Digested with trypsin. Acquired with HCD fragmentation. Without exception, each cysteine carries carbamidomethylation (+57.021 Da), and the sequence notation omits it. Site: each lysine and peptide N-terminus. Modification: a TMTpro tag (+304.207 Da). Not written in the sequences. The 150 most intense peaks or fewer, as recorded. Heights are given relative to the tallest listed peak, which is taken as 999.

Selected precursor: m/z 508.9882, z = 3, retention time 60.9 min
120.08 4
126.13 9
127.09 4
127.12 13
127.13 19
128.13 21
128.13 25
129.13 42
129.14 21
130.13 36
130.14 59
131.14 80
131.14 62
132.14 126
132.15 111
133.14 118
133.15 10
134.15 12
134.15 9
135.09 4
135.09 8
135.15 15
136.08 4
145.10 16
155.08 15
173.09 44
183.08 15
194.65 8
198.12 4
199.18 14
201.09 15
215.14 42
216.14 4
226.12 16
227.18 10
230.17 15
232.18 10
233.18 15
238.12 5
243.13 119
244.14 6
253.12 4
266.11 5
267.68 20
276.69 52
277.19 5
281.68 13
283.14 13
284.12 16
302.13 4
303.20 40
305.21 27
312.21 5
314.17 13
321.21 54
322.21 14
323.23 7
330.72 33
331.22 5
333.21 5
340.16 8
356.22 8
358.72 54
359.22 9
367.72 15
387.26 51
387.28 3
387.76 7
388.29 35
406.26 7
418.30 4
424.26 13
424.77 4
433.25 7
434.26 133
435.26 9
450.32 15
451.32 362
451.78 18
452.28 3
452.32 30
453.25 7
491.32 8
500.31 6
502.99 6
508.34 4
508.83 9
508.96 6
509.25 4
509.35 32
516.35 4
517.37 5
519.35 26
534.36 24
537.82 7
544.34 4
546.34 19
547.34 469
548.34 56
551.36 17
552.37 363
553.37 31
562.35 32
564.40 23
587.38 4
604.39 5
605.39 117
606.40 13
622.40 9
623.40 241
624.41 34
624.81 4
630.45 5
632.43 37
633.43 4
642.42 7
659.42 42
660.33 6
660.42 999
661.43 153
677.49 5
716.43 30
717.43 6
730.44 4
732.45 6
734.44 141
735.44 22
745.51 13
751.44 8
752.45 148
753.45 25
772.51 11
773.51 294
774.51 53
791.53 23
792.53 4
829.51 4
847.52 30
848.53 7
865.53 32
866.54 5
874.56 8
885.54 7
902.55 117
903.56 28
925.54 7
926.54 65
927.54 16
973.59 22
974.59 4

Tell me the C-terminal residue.
Lysine, K.

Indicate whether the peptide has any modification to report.
No, none to report.

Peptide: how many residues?
It contains 8 residues.

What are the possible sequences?
EIIIEATK
Estimated probability: 99%

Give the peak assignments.
126.13 is reporter, 127.12 is reporter, 127.13 is reporter, 128.13 is reporter, 128.13 is reporter, 129.13 is reporter, 129.14 is reporter, 130.13 is reporter, 130.14 is reporter, 131.14 is reporter, 131.14 is reporter, 132.14 is reporter, 132.15 is reporter, 133.14 is reporter, 133.15 is reporter, 134.15 is reporter, 134.15 is reporter, 135.15 is reporter, 145.10 is internal AT-CO, 155.08 is internal AT-H2O, 173.09 is internal AT, 183.08 is internal EA-H2O, 199.18 is internal II-CO, 201.09 is internal EA, 215.14 is internal IE-CO, 216.14 is internal IE-CO M+1, 227.18 is internal II, 243.13 is internal IE, 244.14 is internal IE M+1, 267.68 is y2-H2O++, 276.69 is y2++, 277.19 is y2++ M+1, 284.12 is internal EAT-H2O, 302.13 is internal EAT, 303.20 is y3-H2O++, 305.21 is intact tag, 312.21 is y3++, 314.17 is internal IEA, 356.22 is internal IIE, 367.72 is y4-H2O++, 406.26 is a1, 424.26 is y5-H2O++, 424.77 is y5-H2O++ M+1, 434.26 is b1, 435.26 is b1 M+1, 451.32 is y1, 452.32 is y1 M+1, 502.99 is precursor-H2O+++, 519.35 is a2, 534.36 is y2-H2O, 547.34 is b2, 548.34 is b2 M+1, 552.37 is y2, 553.37 is y2 M+1, 605.39 is y3-H2O, 606.40 is y3-H2O M+1, 623.40 is y3, 624.41 is y3 M+1, 632.43 is a3, 633.43 is a3 M+1, 642.42 is b3-H2O, 660.42 is b3, 661.43 is b3 M+1, 734.44 is y4-H2O, 735.44 is y4-H2O M+1, 745.51 is a4, 752.45 is y4, 753.45 is y4 M+1, 773.51 is b4, 774.51 is b4 M+1, 847.52 is y5-H2O, 848.53 is y5-H2O M+1, 865.53 is y5, 866.54 is y5 M+1, 874.56 is a5, 902.55 is b5, 903.56 is b5 M+1, 973.59 is b6, 974.59 is b6 M+1

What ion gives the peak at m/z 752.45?
m/z 752.45 corresponds to y4, i.e. the last 4 residues (EATK), charge 1+.